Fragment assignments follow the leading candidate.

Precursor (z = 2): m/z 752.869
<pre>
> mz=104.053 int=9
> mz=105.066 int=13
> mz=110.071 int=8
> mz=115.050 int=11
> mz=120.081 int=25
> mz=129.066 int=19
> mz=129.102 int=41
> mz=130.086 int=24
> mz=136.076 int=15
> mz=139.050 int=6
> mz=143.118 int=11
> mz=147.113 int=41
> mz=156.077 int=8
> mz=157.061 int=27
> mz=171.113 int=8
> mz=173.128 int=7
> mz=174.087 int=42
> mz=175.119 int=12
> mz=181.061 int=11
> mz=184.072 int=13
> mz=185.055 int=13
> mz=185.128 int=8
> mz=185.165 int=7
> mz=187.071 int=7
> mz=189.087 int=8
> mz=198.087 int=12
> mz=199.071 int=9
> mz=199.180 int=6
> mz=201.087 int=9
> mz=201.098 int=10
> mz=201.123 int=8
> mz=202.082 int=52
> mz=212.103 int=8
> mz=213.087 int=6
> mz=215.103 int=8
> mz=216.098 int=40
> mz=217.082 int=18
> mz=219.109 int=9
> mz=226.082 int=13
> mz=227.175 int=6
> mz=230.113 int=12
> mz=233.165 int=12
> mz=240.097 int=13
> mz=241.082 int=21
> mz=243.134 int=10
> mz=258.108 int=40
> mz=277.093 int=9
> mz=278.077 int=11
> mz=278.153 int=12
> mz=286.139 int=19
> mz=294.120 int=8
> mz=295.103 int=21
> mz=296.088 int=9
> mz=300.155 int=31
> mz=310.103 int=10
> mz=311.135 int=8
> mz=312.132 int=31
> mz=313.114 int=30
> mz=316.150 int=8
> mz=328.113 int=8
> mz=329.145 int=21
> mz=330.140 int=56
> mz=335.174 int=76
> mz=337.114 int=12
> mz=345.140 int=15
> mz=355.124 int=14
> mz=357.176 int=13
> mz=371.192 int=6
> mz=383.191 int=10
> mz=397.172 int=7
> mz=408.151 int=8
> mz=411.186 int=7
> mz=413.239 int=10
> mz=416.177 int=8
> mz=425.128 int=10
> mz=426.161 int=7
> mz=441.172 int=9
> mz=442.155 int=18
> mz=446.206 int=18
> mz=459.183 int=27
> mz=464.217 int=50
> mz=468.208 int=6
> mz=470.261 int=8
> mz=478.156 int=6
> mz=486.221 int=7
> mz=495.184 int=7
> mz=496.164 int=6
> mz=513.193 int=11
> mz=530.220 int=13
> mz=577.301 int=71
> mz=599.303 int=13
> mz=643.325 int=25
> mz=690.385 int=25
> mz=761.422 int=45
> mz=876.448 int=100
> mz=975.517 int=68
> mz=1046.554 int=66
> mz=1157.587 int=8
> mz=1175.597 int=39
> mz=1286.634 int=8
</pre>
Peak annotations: y1 147.11, y2 278.15, y3 335.17, y4 464.22, y5 577.30, y6 690.39, y7 761.42, y8 876.45, y9 975.52, y10 1046.55, y11 1175.60, b2 202.08, b3 330.14, b4 459.18, b5 530.22, y1-H2O 129.10, y1-NH3 130.09, y4-H2O 446.21, y11-H2O 1157.59, y12-NH3 1286.63, y12-H2O^2 643.33, b2-H2O 184.07, b2-NH3 185.06, b3-H2O 312.13, b3-NH3 313.11, b4-H2O 441.17, b4-NH3 442.16, b5-NH3 513.19, a2 174.09, internal AV-CO 143.12, internal AV 171.11, internal AI 185.13, internal DA 187.07, internal SQ-H2O 198.09, internal IL-CO 199.18, internal EA 201.09, internal VD 215.10, internal SQ 216.10, internal IL 227.18, internal QE-CO 230.11, internal QE-H2O 240.10, internal LE 243.13, internal QE 258.11, internal AVD 286.14, internal EAV 300.16, internal QEA-H2O 311.14, internal QEA 329.15, internal SQE 345.14, internal AVDA 357.18, internal DAIL 413.24, internal SQEA 416.18, immonium M 104.05
What it could be: {"NSQEAVDAILEGMK": "high, 99%"}
Formula: C62H105N17O24S | Calculated mass: 1503.7239 Da | Backbone bonds with an ion: 12 of 13 | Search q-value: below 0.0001 | Neutral mass: 1503.723 Da

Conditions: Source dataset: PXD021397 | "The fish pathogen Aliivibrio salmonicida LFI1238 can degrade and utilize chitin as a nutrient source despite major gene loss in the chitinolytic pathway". Material from Aliivibrio salmonicida LFI1238 was analysed. Sample details: strain: LFI1238; medium: minimal medium with 1% beta-chitin as sole carbon source; time: mid-exponential phase. Proteins were cut into peptides with trypsin. For these measurements the instrument was Q Exactive and fragmentation was done by HCD.